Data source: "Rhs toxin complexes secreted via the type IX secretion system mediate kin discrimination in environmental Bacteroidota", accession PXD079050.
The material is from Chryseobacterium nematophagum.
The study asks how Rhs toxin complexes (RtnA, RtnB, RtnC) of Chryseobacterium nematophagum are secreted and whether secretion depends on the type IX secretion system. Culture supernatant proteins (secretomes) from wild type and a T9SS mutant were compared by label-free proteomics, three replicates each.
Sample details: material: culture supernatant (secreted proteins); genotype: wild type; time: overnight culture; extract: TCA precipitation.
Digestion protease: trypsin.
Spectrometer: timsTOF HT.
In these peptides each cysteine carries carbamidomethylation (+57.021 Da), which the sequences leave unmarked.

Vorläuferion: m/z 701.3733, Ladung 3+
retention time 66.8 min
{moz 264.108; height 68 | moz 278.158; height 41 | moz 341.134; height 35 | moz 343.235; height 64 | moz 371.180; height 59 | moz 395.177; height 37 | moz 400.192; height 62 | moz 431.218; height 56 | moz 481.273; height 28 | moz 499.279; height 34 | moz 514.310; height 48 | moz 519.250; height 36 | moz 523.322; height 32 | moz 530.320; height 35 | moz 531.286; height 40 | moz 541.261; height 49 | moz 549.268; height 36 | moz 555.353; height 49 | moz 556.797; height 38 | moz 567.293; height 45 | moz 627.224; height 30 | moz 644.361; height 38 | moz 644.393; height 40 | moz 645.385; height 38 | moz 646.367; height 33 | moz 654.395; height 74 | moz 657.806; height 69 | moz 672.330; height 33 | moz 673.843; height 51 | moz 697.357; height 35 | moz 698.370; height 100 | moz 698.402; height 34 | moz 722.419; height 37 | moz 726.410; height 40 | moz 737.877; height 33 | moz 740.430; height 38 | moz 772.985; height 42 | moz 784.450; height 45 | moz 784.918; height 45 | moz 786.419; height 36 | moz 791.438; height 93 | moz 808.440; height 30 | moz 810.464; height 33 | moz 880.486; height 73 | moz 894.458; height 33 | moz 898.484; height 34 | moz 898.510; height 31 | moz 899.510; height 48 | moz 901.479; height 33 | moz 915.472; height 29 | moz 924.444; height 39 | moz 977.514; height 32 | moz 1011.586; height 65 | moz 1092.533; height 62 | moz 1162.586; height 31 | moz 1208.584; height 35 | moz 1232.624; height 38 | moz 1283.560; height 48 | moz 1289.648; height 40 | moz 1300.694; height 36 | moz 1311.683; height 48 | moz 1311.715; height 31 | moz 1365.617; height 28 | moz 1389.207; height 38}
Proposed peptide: AGVATVLQSALNADFILNER 90%
Elemental formula: C92H152N26O30; Protein's organism: Chryseobacterium nematophagum; Measured neutral mass: 2101.098 Da
Assignments: y3-H2O at 400.19, b6-H2O at 481.27, b6 at 499.28, y4 at 531.29, y5 at 644.36, b8-H2O at 722.42, b8 at 740.43, y6 at 791.44, b10-H2O at 880.49, b10 at 898.51, y8 at 977.51, b11 at 1011.59, b14 at 1311.68